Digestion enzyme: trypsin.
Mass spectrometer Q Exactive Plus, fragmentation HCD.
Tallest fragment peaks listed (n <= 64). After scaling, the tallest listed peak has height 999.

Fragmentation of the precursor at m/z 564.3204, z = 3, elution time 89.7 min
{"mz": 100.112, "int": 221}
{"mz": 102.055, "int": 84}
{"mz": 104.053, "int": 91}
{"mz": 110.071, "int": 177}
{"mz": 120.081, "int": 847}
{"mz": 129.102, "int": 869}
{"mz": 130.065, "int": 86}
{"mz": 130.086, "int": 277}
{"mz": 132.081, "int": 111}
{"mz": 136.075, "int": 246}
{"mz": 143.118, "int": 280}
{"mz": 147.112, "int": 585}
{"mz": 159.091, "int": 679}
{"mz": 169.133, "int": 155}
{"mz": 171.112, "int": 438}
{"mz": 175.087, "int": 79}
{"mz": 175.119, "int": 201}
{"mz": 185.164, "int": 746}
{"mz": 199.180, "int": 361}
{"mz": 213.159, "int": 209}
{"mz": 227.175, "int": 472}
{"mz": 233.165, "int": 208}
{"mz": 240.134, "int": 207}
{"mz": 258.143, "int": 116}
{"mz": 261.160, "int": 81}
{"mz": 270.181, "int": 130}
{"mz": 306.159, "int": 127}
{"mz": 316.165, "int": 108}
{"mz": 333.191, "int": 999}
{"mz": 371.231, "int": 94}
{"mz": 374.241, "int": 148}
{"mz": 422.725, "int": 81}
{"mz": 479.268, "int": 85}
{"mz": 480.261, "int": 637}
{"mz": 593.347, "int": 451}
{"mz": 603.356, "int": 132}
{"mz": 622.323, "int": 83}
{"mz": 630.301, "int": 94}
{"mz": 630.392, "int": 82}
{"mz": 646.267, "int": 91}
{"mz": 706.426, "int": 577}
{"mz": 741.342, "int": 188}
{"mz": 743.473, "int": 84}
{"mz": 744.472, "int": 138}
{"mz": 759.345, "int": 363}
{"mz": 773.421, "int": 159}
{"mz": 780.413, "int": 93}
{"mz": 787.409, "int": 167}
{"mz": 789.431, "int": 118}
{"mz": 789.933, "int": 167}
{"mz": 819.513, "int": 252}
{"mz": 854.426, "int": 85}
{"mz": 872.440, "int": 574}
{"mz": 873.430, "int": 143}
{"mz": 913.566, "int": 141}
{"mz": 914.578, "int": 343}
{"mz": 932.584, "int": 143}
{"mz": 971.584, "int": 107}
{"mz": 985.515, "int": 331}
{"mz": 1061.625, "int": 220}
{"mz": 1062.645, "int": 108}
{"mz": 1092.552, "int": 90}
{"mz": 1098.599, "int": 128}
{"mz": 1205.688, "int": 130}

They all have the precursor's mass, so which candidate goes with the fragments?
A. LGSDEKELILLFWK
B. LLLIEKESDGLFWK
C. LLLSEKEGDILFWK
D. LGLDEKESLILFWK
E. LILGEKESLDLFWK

Best fit: A

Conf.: confident
Assignments:
- 147.11: y1
- 333.19: y2
- 480.26: y3
- 593.35: y4
- 706.43: y5
- 819.51: y6
- 932.58: y7
- 1061.63: y8
- 789.43: y13^2
- 171.11: b2
- 258.14: b3
- 630.30: b6
- 759.35: b7
- 872.44: b8
- 985.52: b9
- 1098.60: b10
- 129.10: y1-H2O
- 130.09: y1-NH3
- 316.17: y2-NH3
- 780.41: y13-H2O^2
- 240.13: b3-H2O
- 741.34: b7-H2O
- 854.43: b8-H2O
- 143.12: a2
- 199.18: int. LI-CO
- 227.18: int. LI
- 233.17: int. LF-CO
- 261.16: int. LF
- 371.23: int. KEL
- 374.24: int. LLF
- 102.06: immonium E
- 120.08: immonium F
- 159.09: immonium W
- 789.93: y13^2 13C